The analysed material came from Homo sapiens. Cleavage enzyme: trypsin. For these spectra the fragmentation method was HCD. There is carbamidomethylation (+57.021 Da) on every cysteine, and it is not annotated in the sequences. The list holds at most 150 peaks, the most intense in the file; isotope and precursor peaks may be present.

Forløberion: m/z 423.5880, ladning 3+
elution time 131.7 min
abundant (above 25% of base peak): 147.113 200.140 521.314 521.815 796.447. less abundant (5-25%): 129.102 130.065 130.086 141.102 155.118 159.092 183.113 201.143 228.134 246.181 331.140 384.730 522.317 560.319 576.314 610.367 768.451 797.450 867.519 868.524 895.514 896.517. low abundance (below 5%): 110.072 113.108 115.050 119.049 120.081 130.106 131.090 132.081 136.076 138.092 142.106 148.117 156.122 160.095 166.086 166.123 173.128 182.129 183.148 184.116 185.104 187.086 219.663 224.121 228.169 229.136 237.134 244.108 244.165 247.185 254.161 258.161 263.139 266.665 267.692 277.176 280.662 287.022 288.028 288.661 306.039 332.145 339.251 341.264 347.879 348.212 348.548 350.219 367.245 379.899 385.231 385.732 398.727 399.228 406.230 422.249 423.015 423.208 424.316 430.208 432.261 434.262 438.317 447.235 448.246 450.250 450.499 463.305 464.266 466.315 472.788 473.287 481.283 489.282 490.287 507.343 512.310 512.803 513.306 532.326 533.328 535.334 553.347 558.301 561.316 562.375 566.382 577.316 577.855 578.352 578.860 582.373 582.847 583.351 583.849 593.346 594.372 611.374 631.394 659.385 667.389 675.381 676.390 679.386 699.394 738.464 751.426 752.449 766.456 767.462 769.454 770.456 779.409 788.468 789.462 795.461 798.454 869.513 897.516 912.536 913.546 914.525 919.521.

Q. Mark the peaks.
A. 147.113 -> y1; 246.181 -> y2; 432.261 -> y3; 489.282 -> y4; 576.314 -> y5; 288.661 -> y5 2+; 675.381 -> y6; 788.468 -> y7; 472.788 -> y8 2+; 521.314 -> y9 2+; 347.879 -> y9 3+; 577.855 -> y10 2+; 228.134 -> b2; 481.283 -> b4; 594.372 -> b5; 129.102 -> y1-H2O; 130.086 -> y1-NH3; 228.169 -> y2-H2O; 558.301 -> y5-H2O; 512.310 -> y9-H2O 2+; 512.803 -> y9-NH3 2+; 464.266 -> b4-NH3; 200.140 -> a2; 566.382 -> a5; 244.108 -> internal GW; 254.161 -> internal PR; 331.140 -> internal SGW; 367.245 -> internal IPR; 430.208 -> internal VSGW; 466.315 -> internal PRLV; 553.347 -> internal PRLVS; 610.367 -> internal PRLVSG; 159.092 -> immonium W; 130.106 -> y1-H2O M+1; 131.090 -> y1-NH3 M+1; 148.117 -> y1 M+1; 160.095 -> immonium W M+1; 201.143 -> a2 M+1; 229.136 -> b2 M+1; 247.185 -> y2 M+1; 332.145 -> internal SGW M+1; 348.212 -> y9 3+ M+1; 348.548 -> y9 3+ M+2; 473.287 -> y8 2+ M+1; 490.287 -> y4 M+1; 513.306 -> y9-NH3 2+ M+1; 521.815 -> y9 2+ M+1; 522.317 -> y9 2+ M+2; 577.316 -> y5 M+1; 578.352 -> y10 2+ M+1; 611.374 -> internal PRLVSG M+1; 676.390 -> y6 M+1

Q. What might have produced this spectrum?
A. NIPRLVSGWVK
Confidence: confident, 99%